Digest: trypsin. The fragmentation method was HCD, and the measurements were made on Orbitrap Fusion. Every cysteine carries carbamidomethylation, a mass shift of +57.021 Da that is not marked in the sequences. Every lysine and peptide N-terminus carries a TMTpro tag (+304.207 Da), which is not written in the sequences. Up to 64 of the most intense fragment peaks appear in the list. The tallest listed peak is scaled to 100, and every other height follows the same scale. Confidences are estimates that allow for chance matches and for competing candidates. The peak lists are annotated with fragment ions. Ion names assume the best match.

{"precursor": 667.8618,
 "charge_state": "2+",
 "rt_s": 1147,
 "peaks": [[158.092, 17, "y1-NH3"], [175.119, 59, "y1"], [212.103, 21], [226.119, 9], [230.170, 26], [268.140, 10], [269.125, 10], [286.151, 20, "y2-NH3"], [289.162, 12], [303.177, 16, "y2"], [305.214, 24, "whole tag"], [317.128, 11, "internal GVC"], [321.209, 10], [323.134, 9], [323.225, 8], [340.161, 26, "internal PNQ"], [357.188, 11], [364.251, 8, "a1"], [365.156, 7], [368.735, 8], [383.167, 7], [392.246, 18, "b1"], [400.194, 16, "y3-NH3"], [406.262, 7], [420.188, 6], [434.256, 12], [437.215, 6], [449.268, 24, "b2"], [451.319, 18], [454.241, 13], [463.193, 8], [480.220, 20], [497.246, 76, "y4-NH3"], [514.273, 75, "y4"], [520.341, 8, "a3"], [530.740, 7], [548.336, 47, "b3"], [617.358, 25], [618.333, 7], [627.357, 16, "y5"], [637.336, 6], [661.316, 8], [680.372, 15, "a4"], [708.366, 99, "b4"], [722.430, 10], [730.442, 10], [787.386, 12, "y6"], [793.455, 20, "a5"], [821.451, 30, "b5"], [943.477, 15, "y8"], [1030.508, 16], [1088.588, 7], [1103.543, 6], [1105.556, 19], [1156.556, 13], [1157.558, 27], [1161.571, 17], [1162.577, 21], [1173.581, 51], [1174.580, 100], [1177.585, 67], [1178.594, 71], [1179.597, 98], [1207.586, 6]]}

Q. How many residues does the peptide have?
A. 9 residues long.

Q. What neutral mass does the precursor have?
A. It is 1333.709 Da, since (m/z − 1.00728) × 2 gives that value.

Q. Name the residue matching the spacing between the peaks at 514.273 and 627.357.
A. The separation is 113.084, consistent with leucine or isoleucine (L/I) at residue mass 113.084.

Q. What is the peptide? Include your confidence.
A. SGVCIPNQR 0.99

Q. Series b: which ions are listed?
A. b1, b2, b3, b4 and b5.

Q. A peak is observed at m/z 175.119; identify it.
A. Identity of m/z 175.119: y1 - the last residue (R), charge 1+.

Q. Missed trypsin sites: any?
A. Zero.